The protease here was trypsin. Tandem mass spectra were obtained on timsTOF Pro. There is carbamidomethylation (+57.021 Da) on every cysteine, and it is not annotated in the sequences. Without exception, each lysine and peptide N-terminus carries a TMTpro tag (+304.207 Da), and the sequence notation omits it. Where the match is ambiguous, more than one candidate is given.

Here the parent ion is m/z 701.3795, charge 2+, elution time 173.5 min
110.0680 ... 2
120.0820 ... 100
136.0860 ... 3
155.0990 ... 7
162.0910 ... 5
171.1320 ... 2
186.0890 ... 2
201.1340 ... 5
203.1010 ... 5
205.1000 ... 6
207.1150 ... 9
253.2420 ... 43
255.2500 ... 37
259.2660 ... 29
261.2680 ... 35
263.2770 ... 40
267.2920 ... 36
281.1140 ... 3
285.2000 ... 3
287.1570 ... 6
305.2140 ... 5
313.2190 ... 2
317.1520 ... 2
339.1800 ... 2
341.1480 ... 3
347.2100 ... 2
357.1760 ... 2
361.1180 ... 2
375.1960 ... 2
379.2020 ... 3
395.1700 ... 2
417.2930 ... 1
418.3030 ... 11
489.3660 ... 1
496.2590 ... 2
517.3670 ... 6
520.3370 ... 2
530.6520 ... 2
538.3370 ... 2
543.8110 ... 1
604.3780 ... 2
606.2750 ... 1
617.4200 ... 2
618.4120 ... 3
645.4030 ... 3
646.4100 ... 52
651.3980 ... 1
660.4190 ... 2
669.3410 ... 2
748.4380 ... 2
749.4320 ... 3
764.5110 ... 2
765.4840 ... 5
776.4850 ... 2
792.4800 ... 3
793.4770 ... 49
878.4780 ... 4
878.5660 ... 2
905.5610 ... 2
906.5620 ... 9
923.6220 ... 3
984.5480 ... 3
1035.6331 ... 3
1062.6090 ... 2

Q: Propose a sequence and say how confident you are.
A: {"IVEFLQSFD": 0.95}

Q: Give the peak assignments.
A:
* 120.0820 = imm(F)
* 281.1140 = y2
* 305.2140 = whole tag
* 418.3030 = b1
* 517.3670 = b2
* 618.4120 = a3
* 646.4100 = b3
* 765.4840 = a4
* 793.4770 = b4
* 878.5660 = a5
* 906.5620 = b5

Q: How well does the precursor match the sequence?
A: Error in ppm: -4.8 (calculated m/z 701.3829).

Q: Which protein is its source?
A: Calcium-transporting ATPase (Atp2a2, A0A8C2LKN4), residues 686 to 694; number of other genes with the same peptide: 2.

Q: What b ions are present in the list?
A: b1, b2, b3, b4 and b5.

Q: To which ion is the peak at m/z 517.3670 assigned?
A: mz=517.3670; ion=b2; description=the first 2 residues (IV), charge 1+